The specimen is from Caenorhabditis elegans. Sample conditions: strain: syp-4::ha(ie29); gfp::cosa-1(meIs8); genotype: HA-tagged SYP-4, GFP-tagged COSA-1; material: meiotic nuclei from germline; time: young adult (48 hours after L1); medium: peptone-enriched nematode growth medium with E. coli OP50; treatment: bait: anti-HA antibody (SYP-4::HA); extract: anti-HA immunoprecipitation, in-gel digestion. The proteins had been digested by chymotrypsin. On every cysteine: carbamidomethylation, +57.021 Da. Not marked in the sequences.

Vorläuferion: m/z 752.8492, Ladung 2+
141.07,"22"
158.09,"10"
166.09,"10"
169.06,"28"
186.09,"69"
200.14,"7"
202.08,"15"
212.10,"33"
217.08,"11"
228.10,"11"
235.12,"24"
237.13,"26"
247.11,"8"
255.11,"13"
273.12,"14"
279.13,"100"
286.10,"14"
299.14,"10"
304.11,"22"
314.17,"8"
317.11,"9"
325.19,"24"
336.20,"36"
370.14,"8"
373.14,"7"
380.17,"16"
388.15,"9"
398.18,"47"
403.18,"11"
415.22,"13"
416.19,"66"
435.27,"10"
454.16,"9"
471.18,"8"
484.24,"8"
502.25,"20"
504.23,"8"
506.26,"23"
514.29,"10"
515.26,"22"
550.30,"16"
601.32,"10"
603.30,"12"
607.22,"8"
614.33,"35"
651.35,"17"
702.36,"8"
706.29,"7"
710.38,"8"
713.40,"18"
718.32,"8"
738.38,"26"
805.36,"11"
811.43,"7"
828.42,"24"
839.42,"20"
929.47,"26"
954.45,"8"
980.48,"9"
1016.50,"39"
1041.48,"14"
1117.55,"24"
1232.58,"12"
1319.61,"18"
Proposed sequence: ANSDTSTDVVVHPY (near certain)
Bonds covered: 11 of 13
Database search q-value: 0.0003
Source protein: Tubulin gamma chain (tbg-1, P34475)
Position in protein: 175-188
Organism: Caenorhabditis elegans
Measured neutral mass: 1503.684 Da
Peak labels: 279.13: y2, 416.19: y3, 515.26: y4, 614.33: y5, 713.40: y6, 828.42: y7, 929.47: y8, 1016.50: y9, 1117.55: y10, 1232.58: y11, 1319.61: y12, 186.09: b2, 273.12: b3, 388.15: b4, 398.18: y3-H2O, 169.06: b2-NH3, 255.11: b3-H2O, 370.14: b4-H2O, 471.18: b5-H2O, 158.09: a2, 202.08: int. NS, 217.08: int. DT, 235.12: int. HP, 237.13: int. VH, 286.10: int. SDT-H2O, 304.11: int. SDT, 314.17: int. DVV, 317.11: int. NSD, 336.20: int. VVH, 403.18: int. STDV, 415.22: int. TDVV, 435.27: int. VVVH